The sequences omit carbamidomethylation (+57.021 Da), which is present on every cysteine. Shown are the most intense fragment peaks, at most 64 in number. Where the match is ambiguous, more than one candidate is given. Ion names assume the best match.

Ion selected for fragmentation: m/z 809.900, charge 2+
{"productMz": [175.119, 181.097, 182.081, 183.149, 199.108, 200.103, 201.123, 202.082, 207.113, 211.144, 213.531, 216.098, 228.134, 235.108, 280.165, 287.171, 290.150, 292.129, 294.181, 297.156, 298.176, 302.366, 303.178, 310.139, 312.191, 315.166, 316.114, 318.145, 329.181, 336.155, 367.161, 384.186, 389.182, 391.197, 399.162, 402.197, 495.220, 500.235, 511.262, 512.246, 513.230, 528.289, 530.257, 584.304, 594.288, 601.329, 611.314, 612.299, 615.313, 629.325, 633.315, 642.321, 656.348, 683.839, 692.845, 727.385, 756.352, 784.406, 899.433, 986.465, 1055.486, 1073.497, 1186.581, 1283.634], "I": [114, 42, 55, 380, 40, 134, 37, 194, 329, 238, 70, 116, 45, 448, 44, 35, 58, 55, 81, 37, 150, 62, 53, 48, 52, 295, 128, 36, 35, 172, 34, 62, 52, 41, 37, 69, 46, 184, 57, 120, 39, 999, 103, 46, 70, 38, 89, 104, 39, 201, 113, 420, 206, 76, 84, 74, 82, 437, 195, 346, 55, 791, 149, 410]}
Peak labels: y1 +R = 175.119, y2 +Q = 303.178, y4 +PQ = 528.289, y5 +Q = 656.348, y6 +A = 727.385, y7 +G = 784.406, y8 +D = 899.433, y9 +S = 986.465, y10 +S = 1073.497, y11 +L = 1186.581, y12 +P = 1283.634, y12(2+) = 642.321, y13(2+) +T = 692.845, b2 +SF = 235.108, b3 +T = 336.155, y4-NH3 = 511.262, y10-H2O = 1055.486, y13-H2O(2+) = 683.839, b3-H2O = 318.145, b6-H2O = 615.313, a2 = 207.113, int(TP-H2O) = 181.097, int(PL-CO) = 183.149, int(TP) = 199.108, int(AQ) = 200.103, int(LS) = 201.123, int(PL) = 211.144, int(PLS-H2O) = 280.165, int(TPL-H2O) = 294.181, int(AQP) = 297.156, int(PLS) = 298.176, int(TPL) = 312.191, int(PLSSD) = 500.235
Proposed sequence: SFTPLSSDGAQPQQR 0.90
PTMs: none; Calculated mass: 1617.7747 Da; Precursor neutral mass: 1617.785 Da

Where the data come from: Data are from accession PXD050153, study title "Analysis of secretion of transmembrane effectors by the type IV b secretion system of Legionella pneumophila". The biological source of the sample is Legionella pneumophila. The peptides result from digestion with trypsin. MS/MS on Q Exactive, fragmentation by HCD.